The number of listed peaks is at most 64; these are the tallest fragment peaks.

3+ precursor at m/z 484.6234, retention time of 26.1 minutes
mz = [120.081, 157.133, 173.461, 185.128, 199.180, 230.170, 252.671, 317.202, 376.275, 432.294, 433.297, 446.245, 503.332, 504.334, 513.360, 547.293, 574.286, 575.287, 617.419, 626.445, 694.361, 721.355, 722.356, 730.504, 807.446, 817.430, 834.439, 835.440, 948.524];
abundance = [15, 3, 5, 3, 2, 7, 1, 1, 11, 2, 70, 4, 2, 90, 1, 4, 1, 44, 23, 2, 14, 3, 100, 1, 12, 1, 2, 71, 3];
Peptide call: (tmt)-SEEFLIAGK(tmt)
Probability: 99%
Elemental formula: C61[13C]8H112N12[15N]2O19
Theoretical neutral mass: 1450.8437 Da
Mass error: +3.2 ppm
Explained intensity: 96%
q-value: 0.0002
Protein's organism: Homo sapiens
Fragment ions:
mz,ion
120.081,immonium F
157.133,internal IA-28
185.128,internal IA
230.170,cleaved tag
252.671,y3^2
317.202,b1
376.275,y1
433.297,y2
446.245,b2
504.334,y3
547.293,a3
575.287,b3
617.419,y4
694.361,a4
722.356,b4
730.504,y5
807.446,a5
817.430,b5-18
835.440,b5
948.524,b6

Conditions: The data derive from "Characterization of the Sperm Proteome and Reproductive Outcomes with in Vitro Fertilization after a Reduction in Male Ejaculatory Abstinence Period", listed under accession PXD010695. The material is from Homo sapiens. The sample: material: sperm from semen; clinical group: normal. The proteins had been digested by trypsin. Acquisition: HCD on Orbitrap Fusion.